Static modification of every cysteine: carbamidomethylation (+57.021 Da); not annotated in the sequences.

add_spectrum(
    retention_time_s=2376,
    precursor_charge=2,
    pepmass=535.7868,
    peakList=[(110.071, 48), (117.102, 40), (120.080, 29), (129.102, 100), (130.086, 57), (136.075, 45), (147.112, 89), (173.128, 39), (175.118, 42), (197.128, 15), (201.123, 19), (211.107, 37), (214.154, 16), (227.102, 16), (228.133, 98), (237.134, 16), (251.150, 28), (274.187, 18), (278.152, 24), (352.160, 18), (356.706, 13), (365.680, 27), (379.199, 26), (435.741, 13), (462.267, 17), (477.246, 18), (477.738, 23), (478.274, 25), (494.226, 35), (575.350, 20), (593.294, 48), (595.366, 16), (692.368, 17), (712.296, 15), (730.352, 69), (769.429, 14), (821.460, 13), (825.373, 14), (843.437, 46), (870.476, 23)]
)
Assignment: VQIHVDTMK
Assignment confidence: 99%
PTMs: none; Error: +0.0 ppm; Intensity explained: 66%; Organism: Homo sapiens; Precursor neutral mass: 1069.559 Da; Residues whose order the peaks leave open: V1-Q2
Peak identities:
129.102	y1-18
228.133	b2
147.112	y1
730.352	y6
130.086	y1-17
593.294	y5
110.071	immonium H
843.437	y7
211.107	b2-17
494.226	y4
251.150	int(IH)
365.680	y6^2
379.199	y3
478.274	b4
278.152	y2
477.738	y8-17^2
477.246	y8-18^2
352.160	int(HVD)
692.368	b6
237.134	int(HV)

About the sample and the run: Sample species: Homo sapiens. Recorded for this sample: clinical group: histologically normal; time: adult; material: CD8+ T cells; extract: basic reversed-phase peptide fractionation; method: basic reversed-phase fractionation, LTQ Orbitrap Elite; fraction: 20. Dissociation method: HCD.